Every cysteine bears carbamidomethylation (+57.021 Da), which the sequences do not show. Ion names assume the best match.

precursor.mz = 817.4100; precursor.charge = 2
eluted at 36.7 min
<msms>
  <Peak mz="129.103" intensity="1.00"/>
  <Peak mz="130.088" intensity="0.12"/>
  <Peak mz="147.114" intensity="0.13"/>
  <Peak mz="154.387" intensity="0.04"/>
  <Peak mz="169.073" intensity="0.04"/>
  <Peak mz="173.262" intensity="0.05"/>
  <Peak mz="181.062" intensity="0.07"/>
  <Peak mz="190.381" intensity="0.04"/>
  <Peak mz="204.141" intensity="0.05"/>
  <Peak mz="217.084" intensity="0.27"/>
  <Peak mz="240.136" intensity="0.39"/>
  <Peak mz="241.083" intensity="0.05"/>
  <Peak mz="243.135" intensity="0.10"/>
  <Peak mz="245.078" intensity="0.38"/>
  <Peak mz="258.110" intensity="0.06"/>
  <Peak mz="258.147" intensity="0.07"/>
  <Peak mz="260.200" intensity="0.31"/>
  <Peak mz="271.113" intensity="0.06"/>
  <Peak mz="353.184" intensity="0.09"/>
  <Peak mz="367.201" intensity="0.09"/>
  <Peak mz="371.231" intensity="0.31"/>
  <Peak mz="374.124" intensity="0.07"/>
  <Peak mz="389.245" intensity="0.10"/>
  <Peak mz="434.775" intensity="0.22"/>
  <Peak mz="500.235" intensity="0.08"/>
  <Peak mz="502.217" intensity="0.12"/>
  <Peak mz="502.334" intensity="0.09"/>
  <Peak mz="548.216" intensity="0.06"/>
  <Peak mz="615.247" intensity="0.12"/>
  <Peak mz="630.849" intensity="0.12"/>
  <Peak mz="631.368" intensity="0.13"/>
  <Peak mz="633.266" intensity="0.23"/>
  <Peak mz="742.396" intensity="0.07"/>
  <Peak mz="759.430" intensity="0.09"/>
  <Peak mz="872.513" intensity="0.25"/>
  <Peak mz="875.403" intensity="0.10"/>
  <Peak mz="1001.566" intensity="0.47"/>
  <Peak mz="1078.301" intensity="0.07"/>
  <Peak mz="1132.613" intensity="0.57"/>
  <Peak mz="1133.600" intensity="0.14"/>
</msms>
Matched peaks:
y1-H2O	129.103
y1-NH3	130.088
y1	147.114
a2	217.084
int. EK-H2O	240.136
int. EL	243.135
b2	245.078
int. QE	258.110
int. EK	258.147
y2	260.200
y3-H2O	371.231
b3	374.124
y3	389.245
b4	502.217
y4	502.334
b5-H2O	615.247
y10++	630.849
y5	631.368
b5	633.266
y6-NH3	742.396
y6	759.430
y7	872.513
b7	875.403
y8	1001.566
y9	1132.613
Assignment: DEEKMELQEIQ[+0.9840]LK 50% or DEEKMEIQEIQ[+0.9840]LK 50%
Observed mass: 1632.805 Da

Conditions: The sample was taken from Homo sapiens. The sample was digested using trypsin. Fragmentation method: HCD.